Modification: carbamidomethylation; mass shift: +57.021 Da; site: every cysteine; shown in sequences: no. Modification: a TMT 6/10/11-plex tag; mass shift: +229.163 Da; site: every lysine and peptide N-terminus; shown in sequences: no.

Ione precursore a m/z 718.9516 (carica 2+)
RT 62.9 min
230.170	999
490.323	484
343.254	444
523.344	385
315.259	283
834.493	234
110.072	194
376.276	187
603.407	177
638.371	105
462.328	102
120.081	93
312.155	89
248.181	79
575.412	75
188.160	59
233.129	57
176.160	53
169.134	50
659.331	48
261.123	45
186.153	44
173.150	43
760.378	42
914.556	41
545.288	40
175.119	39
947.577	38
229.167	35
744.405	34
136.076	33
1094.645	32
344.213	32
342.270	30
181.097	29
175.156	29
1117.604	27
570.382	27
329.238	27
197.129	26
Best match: IFLPVDFK 99%
Mods: only the fixed ones | Calculated mass: 1435.8845 Da | Mass error: +2.9 ppm | Explained intensity: 79% | Bonds covered: 6 of 7 | From protein: Phosphoglycerate kinase (PGK, P27362) | Protein positions: 279-286 | Organism: Plasmodium falciparum | Precursor neutral mass: 1435.889 Da | Peptide ends: one end was not made by the enzyme | Order taken from the database: P4-V5
Ions assigned: 230.170 intact tag, 490.323 b2+, 343.254 b1+, 523.344 y2+, 315.259 a1+, 834.493 y5+, 376.276 y1+, 603.407 b3+, 638.371 y3+, 462.328 a2+, 120.081 imm. F, 312.155 internal-PVD, 575.412 a3+, 169.134 internal-PV-CO, 914.556 b6+, 947.577 y6+, 1094.645 y7+, 197.129 internal-PV

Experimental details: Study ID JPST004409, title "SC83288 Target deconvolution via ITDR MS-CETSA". The sample analysed here came from Plasmodium falciparum. Target deconvolution of the antimalarial compound SC83288 in live Plasmodium falciparum using isothermal dose-response mass spectrometry cellular thermal shift assay (ITDR-MS-CETSA). Cells were treated with a 10-point drug concentration range plus DMSO, heated at one of four temperatures (37, 50, 55, 60 °C), and the dose series was multiplexed by TMT labelling and split into 20 high-pH fractions per temperature. The sample: run type: fraction series; material: live cells; treatment: SC83288 dose series and vehicle (DMSO); thermal challenge temperature: 37 °C; TMT channels: 10-point SC83288 concentration range and DMSO; fraction: 8. Cleaved with trypsin. Instrument: Q Exactive, HCD.